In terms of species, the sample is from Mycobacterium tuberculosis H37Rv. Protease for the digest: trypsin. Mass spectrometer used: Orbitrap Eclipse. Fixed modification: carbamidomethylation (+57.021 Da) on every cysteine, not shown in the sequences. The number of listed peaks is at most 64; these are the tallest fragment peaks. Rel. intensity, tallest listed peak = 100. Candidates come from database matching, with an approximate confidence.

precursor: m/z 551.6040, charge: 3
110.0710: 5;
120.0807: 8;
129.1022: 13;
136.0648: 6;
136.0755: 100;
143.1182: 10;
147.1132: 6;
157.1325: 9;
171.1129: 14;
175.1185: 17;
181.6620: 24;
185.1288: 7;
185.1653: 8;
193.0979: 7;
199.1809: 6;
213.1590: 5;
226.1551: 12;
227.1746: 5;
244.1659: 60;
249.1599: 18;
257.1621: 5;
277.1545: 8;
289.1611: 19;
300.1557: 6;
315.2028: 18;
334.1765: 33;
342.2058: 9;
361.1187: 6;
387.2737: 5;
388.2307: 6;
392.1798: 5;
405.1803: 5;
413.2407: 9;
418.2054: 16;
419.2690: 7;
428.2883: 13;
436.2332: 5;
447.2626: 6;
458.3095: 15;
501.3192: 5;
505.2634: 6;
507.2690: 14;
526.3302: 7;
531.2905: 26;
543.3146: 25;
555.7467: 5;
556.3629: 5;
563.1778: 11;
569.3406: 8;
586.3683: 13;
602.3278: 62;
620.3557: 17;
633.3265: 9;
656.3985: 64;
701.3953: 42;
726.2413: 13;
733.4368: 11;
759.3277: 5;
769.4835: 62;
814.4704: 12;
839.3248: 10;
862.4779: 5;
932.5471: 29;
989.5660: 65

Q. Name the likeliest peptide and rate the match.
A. DSCEAYLLVALENR
Match probability: 99%

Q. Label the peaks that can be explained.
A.
- Y immonium, 136.0755
- y1, 175.1185
- y2, 289.1611
- int. CEA, 361.1187
- int. VALE, 413.2407
- y3, 418.2054
- y4, 531.2905
- b5, 563.1778
- y5, 602.3278
- y6, 701.3953
- b6, 726.2413
- b7, 839.3248
Apparently also in the isolation window: LGYLLDLAPK [z=2] - y1 147.1132, b2 171.1129, y2 244.1659, y3 315.2028, b3 334.1765, y4 428.2883, b4 447.2626, y5 543.3146, y6 656.3985, y7 769.4835, y8 932.5471, y9 989.5660